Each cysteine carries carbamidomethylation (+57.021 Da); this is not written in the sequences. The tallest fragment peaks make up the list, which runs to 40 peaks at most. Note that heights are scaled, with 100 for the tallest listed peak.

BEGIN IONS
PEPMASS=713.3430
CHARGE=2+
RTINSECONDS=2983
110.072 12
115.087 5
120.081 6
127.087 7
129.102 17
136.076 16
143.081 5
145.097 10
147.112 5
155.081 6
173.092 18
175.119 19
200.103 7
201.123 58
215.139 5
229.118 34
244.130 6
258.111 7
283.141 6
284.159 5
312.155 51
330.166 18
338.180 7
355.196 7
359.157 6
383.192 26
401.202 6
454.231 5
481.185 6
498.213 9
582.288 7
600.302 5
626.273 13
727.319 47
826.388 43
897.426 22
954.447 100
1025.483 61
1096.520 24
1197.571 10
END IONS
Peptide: DLTAAGAVTQCYR
Probability: 0.99
Mods: only the fixed ones
Elemental formula: C59H96N18O21S
Theoretical neutral mass: 1424.6718 Da
Explained intensity: 89%
Backbone bonds with an ion: 11 of 12
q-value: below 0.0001
Species: Dreissena polymorpha
Fragment annotation: {"internal-AA-CO": 115.087, "immonium Y": 136.076, "internal-AA": 143.081, "internal-TA-CO": 145.097, "internal-TA-H2O": 155.081, "internal-TA": 173.092, "y1": 175.119, "internal-AAG": 200.103, "a2": 201.123, "internal-LT": 215.139, "b2": 229.118, "internal-TAA": 244.130, "b3-H2O": 312.155, "b3": 330.166, "y2": 338.180, "b4-H2O": 383.192, "b4": 401.202, "b5-H2O": 454.231, "y3-NH3": 481.185, "y3": 498.213, "b7-H2O": 582.288, "b7": 600.302, "y4": 626.273, "y5": 727.319, "y6": 826.388, "y7": 897.426, "y8": 954.447, "y9": 1025.483, "y10": 1096.520, "y11": 1197.571}

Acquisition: Derived from Dreissena polymorpha. Protease: trypsin. Spectrometer: Q Exactive HF.